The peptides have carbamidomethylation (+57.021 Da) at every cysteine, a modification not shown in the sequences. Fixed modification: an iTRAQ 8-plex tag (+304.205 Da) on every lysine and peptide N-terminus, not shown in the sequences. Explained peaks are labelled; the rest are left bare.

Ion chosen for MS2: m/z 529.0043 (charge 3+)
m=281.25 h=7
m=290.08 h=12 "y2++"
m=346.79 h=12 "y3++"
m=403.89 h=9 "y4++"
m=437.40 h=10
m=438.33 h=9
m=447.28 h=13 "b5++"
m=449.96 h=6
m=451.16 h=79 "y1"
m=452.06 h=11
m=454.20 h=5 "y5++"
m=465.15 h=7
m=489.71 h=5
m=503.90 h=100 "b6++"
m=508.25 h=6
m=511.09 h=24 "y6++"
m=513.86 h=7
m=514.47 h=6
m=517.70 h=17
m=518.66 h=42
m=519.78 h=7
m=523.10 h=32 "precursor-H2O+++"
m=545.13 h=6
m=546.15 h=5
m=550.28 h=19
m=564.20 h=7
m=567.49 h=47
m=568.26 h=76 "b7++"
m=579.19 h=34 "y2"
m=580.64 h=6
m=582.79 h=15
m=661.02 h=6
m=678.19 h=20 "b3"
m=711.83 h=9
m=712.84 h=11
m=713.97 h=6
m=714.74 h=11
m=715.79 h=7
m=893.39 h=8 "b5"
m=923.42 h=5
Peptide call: FLITNLQK, 99%
Precursor error: +3.2 ppm; Matched intensity: 59%; Bonds covered: 6 of 7; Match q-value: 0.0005; Protein: Lysine--tRNA ligase, mitochondrial (MSK1, P32048); Residues: 342-349; Protein's organism: Saccharomyces cerevisiae; Neutral mass: 1583.991 Da; Order not shown by the fragments: F1-L2

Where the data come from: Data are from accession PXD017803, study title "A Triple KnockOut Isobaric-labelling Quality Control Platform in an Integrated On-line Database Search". The sample was taken from Saccharomyces cerevisiae. Digestion of the proteins employed trypsin. Tandem mass spectra were obtained by CID. The fragment scans are low resolution (about ±0.5 m/z).